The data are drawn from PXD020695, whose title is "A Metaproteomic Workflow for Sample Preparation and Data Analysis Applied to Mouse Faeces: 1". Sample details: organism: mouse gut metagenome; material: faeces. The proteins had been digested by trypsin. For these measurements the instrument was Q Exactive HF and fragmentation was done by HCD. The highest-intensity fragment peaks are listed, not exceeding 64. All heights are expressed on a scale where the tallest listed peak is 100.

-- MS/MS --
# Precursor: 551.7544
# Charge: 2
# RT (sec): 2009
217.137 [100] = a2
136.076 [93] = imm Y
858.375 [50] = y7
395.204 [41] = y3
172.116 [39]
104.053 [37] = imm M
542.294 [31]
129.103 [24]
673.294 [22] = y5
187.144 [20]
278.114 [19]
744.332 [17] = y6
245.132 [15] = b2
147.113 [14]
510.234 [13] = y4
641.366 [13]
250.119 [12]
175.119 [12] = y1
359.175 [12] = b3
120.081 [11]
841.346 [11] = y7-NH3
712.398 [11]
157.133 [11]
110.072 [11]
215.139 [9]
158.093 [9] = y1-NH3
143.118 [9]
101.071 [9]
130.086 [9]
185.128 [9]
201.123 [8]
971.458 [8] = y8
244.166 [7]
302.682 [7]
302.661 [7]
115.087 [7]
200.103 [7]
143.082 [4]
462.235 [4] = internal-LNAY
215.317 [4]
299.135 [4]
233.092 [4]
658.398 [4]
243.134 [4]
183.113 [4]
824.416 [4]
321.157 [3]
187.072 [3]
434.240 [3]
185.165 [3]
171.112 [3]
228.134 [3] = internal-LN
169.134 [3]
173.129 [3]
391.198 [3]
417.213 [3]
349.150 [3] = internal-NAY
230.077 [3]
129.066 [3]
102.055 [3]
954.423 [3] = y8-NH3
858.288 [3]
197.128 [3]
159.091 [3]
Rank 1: MLNAYDYGR
Estimated confidence: 0.99
Mods: none; Calculated mass: 1101.4913 Da; Error: +2.6 ppm; Observed mass: 1101.494 Da; Order taken from the database: Y7-G8